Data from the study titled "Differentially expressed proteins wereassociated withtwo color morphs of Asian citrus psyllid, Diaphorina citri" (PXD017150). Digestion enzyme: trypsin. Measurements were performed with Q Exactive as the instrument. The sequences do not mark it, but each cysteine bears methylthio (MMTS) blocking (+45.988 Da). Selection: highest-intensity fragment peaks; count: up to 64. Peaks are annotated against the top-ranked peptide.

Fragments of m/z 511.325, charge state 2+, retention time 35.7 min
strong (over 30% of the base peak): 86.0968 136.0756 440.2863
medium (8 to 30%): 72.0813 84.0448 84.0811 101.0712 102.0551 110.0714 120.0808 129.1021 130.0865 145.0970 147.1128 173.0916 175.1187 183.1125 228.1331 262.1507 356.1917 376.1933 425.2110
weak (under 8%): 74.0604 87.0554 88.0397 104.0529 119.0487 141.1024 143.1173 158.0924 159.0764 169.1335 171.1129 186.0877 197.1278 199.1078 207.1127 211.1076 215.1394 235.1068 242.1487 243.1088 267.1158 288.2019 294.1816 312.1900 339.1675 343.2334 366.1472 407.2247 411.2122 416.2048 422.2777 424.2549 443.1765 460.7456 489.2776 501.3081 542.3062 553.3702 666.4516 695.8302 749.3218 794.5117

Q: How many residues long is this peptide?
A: 9 residues long.

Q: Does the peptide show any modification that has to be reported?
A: No, none to report.

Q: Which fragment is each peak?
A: y1 at 147.1128, y3 at 343.2334, y4 at 440.2863, y5 at 553.3702, y6 at 666.4516, y7 at 794.5117, b2 at 228.1331, b3 at 356.1917, y1-H2O at 129.1021, y1-NH3 at 130.0865, y4-H2O at 422.2777, b2-NH3 at 211.1076, b3-NH3 at 339.1675, internal PPV at 294.1816, imm V at 72.0813, imm Q-NH3 at 84.0448, imm K-NH3 at 84.0811, imm L/I at 86.0968, imm N at 87.0554, imm Q at 101.0712

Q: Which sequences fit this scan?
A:
#1 LNQLLPPVK (confident, 99%)

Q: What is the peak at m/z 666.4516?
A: The ion y6 accounts for m/z 666.4516: the last 6 residues (LLPPVK), charge 1+.

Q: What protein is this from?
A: Fatty acid synthase-like (LOC113472160, A0A3Q0JGL4), residues 390 to 398.